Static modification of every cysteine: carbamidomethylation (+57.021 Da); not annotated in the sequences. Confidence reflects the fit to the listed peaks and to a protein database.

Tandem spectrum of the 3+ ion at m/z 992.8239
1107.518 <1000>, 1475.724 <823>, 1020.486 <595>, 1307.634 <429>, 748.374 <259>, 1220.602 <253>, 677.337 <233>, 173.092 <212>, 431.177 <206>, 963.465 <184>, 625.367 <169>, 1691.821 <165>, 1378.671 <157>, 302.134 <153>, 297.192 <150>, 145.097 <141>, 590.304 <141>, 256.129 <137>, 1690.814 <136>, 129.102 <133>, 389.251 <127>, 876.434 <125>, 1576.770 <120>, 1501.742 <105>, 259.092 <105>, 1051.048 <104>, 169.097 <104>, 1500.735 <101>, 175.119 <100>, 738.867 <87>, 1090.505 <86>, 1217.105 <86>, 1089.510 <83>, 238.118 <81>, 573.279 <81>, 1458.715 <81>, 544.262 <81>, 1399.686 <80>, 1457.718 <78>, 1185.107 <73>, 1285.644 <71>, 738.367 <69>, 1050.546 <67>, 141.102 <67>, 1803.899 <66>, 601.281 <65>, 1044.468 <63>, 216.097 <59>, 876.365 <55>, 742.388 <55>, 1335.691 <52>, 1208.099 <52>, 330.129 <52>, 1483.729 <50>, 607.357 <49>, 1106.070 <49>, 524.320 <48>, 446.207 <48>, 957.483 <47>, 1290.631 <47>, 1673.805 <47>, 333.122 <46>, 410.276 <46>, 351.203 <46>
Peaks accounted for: no ion series assigned
Best candidate: no reliable match
Observed mass: 2975.450 Da

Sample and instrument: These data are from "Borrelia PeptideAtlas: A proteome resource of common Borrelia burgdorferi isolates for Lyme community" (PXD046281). The sample was taken from Borreliella burgdorferi.